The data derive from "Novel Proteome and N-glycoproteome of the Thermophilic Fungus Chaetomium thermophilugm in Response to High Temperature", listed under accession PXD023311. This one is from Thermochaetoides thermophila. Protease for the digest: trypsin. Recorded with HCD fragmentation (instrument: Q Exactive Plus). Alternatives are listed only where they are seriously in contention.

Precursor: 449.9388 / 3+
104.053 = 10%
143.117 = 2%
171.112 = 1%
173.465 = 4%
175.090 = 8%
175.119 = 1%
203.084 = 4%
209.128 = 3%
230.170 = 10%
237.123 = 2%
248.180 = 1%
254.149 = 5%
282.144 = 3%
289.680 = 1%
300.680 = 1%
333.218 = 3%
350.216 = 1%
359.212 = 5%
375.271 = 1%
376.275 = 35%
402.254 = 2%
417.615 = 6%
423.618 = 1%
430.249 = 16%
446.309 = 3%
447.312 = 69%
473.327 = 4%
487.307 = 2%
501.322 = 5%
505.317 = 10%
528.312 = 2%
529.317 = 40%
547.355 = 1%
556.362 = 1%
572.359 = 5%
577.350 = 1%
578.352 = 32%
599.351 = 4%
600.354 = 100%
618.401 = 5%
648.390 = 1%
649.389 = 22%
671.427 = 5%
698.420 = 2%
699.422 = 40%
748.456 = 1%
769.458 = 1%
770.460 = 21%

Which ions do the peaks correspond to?
376.28 = y1+, 447.31 = y2+, 578.35 = y3+, 289.68 = y3++, 649.39 = y4+, 748.46 = y5+, 359.21 = b1+, 430.25 = b2+, 529.32 = b3+, 600.35 = b4+, 699.42 = b5+, 770.46 = b6+, 402.25 = a2+, 501.32 = a3+, 572.36 = a4+, 671.43 = a5+, 143.12 = int AV-CO, 171.11 = int AV, 175.09 = int AM-CO, 203.08 = int AM, 104.05 = M immonium, 230.17 = tag ion

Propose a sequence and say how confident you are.
(+229.16)-EAVAVAMAK(+229.16) - near certain

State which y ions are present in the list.
y1, y2, y3, y4 and y5.